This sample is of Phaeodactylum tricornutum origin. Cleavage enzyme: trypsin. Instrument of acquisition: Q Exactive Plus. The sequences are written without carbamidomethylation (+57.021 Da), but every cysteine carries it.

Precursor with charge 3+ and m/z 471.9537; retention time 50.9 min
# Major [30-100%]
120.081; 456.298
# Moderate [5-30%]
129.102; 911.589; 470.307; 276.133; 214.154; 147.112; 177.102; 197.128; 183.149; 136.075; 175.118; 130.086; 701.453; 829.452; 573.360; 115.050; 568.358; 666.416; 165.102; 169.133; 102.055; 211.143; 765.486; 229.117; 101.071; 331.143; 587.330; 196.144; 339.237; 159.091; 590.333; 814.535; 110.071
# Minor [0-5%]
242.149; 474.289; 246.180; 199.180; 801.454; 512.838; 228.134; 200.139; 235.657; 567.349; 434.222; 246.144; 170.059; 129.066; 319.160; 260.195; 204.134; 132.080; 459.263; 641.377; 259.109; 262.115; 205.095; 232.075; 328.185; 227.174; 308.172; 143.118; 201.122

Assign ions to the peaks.
y1 at 147.112, y2 at 246.180, y4 at 474.289, y5 at 573.360, y6 at 701.453, y7 at 814.535, y8 at 911.589, y8++ at 456.298, y9++ at 512.838, b2 at 115.050, b3 at 262.115, y1-H2O at 129.102, y1-NH3 at 130.086, y10-NH3++ at 568.358, int. GF-CO at 177.102, int. IP-CO at 183.149, int. VE-CO at 201.122, int. GF at 205.095, int. IP at 211.143, int. QI-CO at 214.154, int. VE at 229.117, int. QI at 242.149, int. FQ at 276.133, int. VEV at 328.185, int. PLK at 339.237, int. PLKVE at 567.349, int. PLKVEV at 666.416, imm(Q) at 101.071, imm(E) at 102.055, imm(F) at 120.081

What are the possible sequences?
#1 GGFQIPLKVEVVK (prob. 99%)

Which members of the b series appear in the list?
b2 and b3.

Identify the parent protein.
Uncharacterized protein (PTTT1_LOCUS9437, A0A8J9SGI1), residues 92 to 104.

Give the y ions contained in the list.
y1, y2, y4, y5, y6, y7, y8 and y9.

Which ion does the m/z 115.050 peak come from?
Ion: b2. m/z: 115.050. Corresponds to the first 2 residues (GG), charge 1+.